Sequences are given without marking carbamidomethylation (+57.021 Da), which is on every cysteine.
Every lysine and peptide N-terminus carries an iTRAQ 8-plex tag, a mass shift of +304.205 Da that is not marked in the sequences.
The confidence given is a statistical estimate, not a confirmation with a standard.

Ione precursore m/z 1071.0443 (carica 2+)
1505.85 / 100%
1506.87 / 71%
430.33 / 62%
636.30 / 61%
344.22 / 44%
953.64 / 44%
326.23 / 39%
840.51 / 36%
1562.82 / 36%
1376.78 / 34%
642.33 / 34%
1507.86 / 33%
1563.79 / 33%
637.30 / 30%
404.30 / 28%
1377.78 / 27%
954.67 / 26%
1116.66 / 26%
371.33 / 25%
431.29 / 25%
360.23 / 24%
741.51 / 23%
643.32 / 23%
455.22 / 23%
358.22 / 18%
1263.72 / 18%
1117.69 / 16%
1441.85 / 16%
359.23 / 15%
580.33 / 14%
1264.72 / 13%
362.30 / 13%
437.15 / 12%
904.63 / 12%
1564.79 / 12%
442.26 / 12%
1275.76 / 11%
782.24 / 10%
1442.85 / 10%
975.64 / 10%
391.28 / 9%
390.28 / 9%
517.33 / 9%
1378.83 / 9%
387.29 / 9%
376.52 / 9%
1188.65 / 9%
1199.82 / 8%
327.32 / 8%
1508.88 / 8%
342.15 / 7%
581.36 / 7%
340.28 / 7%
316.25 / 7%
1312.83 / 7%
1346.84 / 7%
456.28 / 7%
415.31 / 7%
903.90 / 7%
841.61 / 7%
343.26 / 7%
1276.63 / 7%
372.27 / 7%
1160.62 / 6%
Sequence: HGLEVIYM(+15.99)IEPIDEY
Conf.: 0.99
Modifications: oxidation on M8; Chemical formula: C91[13C]7H149N20[15N]O30S; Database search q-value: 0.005; Measured neutral mass: 2140.074 Da; Cleavage: one end was not made by the enzyme; Order not fixed by the main ion series: G2-E4, P11-Y15
Peaks accounted for: 1505.85 is b10; 1506.87 is b10 iso1; 636.30 is y5; 953.64 is b6; 840.51 is b5; 1376.78 is b9; 637.30 is y5 iso1; 1377.78 is b9 iso1; 954.67 is b6 iso1; 1116.66 is b7; 741.51 is b4; 1263.72 is b8; 1117.69 is b7 iso1; 1264.72 is b8 iso1; 442.26 is b1; 1188.65 is y9; 841.61 is b5 iso1

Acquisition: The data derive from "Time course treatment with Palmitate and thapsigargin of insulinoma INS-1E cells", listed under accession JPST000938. Sample origin: Rattus rattus. Experimental condition: material: INS-1E insulinoma cells; strain: INS-1E. Digestion enzyme: trypsin. Mass spectrometer: LTQ Orbitrap Velos. Fragmentation method: CID. Fragment tolerance: 0.5 m/z.